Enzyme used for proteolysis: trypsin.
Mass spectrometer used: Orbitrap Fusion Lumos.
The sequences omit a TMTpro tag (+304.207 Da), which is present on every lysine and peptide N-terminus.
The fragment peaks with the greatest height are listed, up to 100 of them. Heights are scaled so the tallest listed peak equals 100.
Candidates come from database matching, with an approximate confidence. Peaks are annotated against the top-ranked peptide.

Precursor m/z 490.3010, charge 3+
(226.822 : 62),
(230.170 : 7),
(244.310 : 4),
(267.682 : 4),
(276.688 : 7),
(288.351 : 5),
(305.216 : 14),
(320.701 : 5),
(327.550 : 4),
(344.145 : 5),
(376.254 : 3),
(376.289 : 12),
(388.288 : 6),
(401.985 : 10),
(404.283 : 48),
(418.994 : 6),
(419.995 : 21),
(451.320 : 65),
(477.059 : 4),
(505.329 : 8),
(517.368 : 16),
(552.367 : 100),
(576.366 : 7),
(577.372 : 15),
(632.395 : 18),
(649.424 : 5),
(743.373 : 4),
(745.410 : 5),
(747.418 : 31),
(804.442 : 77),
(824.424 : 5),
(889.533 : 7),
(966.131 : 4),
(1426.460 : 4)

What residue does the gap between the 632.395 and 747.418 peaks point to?
The observed gap, 115.023, agrees with the residue mass of aspartate (D), 115.027.

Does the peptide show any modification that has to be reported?
No, nothing to report.

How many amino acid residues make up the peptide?
Number of residues: 8.

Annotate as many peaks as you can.
552.367 -> y(2), 804.442 -> b(5), 451.320 -> y(1), 404.283 -> b(1), 747.418 -> b(4), 632.395 -> b(3), 517.368 -> b(2), 305.216 -> tag ion, 376.289 -> a(1), 276.688 -> y(2)^2, 344.145 -> internal LDD, 267.682 -> y(2)-H2O^2

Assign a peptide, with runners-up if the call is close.
  VLDDGITK | confident